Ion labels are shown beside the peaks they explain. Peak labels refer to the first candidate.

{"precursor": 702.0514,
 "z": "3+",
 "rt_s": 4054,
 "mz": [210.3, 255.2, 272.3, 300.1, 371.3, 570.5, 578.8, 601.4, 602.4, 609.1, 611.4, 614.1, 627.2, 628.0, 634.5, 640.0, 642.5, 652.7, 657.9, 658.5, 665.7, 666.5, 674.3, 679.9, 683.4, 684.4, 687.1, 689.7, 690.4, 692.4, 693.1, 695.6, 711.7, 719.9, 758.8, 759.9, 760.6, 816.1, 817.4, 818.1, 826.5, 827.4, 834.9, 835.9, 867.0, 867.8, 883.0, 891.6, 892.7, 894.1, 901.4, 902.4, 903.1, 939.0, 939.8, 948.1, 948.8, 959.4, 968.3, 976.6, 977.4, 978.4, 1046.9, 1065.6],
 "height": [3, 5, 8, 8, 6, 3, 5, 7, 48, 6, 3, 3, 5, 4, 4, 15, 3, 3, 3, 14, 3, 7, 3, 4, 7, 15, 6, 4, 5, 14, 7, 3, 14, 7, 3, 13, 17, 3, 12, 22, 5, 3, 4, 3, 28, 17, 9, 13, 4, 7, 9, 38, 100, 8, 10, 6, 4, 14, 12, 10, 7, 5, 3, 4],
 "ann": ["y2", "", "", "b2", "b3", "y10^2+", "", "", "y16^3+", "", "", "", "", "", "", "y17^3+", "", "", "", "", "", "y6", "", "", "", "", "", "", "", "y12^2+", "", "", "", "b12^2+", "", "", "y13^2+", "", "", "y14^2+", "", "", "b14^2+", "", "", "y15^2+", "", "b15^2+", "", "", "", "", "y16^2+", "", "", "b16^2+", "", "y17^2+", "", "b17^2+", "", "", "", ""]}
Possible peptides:
- WLAVDHENVR[Label:13C(6)]PDMVLLGK[Label:13C(6)], confident, 99%
Calculated mass: 2103.1338 Da
Error: -0.7 ppm
Matched intensity: 48%
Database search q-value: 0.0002
Measured neutral mass: 2103.132 Da

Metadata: Sample origin: Mus musculus. Sample details: strain: TtT/GF; material: cultured cells; silac mix: vehicle (light) and SB431542 TGFβ receptor I inhibitor (heavy); fraction: fraction 9. Peptides were produced with trypsin as the protease. Data were collected on LTQ Orbitrap. Fragment masses are of low resolution, good to about 0.5 m/z.